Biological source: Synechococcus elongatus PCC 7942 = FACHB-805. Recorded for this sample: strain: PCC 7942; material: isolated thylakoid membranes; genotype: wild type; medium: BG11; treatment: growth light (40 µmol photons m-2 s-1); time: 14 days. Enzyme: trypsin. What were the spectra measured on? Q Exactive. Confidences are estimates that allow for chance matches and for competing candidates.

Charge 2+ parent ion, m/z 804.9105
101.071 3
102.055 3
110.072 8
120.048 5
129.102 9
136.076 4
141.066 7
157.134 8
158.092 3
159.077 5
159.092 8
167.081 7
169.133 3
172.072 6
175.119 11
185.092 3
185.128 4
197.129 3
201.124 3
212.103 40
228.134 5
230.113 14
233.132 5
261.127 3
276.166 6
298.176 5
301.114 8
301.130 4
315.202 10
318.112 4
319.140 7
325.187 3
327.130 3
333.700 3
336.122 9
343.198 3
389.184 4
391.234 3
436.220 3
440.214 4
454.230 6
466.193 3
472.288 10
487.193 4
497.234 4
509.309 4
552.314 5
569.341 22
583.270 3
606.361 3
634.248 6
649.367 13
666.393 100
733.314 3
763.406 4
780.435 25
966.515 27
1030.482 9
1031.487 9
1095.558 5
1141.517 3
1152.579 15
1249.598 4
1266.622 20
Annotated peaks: y1+ +R 175.119, y2+ +T 276.166, y4+ +PV 472.288, y5+ +P 569.341, y6+ +P 666.393, y7+ +N 780.435, y8+ +W 966.515, y9+ +E 1095.558, y10+ +G 1152.579, y11+ +N 1266.622, b2+ +AS 159.077, b3+ +A 230.113, b4+ +I 343.198, y1-NH3+ 158.092, y5-NH3+ 552.314, y6-NH3+ 649.367, y7-NH3+ 763.406, y11-NH3+ 1249.598, b2-H2O+ 141.066, b3-H2O+ 212.103, b4-H2O+ 325.187, b5-NH3+ 440.214, b6-NH3+ 497.234, a4+ 315.202, AI-CO internal 157.134, PV-CO internal 169.133, NG internal 172.072, AI internal 185.128, PV internal 197.129, VT internal 201.124, IN internal 228.134, PVT internal 298.176, NGE internal 301.114, WN internal 301.130, PPPV internal 391.234, NGEW internal 487.193, immonium E 102.055, immonium W 159.092
Putative peptide: ASAINGEWNPPPVTR (0.99)
Formula: C71H109N21O22
Error: +0.5 ppm
Share of listed intensity explained: 77%
Cleavages seen: 12 of 14
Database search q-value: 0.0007
Measured neutral mass: 1607.806 Da
Peptide ends: one end was not made by the enzyme
Order not fixed by the main ion series: A1-S2, P12-V13